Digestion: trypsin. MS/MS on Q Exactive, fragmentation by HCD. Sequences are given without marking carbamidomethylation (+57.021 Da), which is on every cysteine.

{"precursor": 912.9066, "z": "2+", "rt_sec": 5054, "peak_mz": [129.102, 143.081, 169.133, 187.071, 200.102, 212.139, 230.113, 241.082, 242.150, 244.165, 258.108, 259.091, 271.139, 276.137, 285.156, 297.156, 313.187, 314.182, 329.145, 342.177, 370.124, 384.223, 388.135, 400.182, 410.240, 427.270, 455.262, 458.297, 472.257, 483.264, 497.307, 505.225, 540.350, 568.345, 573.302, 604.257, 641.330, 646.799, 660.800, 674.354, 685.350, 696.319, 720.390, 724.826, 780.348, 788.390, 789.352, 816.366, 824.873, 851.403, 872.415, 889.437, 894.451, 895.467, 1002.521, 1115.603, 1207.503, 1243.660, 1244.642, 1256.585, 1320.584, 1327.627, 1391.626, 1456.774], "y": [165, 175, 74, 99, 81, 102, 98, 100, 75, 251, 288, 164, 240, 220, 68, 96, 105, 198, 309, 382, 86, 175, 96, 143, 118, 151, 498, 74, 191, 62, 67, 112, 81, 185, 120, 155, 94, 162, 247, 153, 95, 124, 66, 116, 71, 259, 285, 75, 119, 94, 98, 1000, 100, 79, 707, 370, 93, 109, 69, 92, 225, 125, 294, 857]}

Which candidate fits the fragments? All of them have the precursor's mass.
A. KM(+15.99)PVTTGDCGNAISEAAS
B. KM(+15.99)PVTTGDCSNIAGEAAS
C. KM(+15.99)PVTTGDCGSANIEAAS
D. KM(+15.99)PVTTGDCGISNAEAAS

B - KM(+15.99)PVTTGDCSNIAGEAAS.

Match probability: 0.98
Assigned peaks: y6 505.225 | b2 276.137 | b4 472.257 | b5 573.302 | b6 674.354 | b11 1207.503 | b11^2 604.257 | b12 1320.584 | b12^2 660.800 | b13 1391.626 | b13^2 696.319 | b14^2 724.826 | b15^2 789.352 | b16^2 824.873 | y3-18 230.113 | b2-64 212.139 | b12-64 1256.585 | b13-64 1327.627 | b15-18^2 780.348 | b16-17^2 816.366 | IAG internal 242.150 | AGE internal 258.108 | AGEA internal 329.145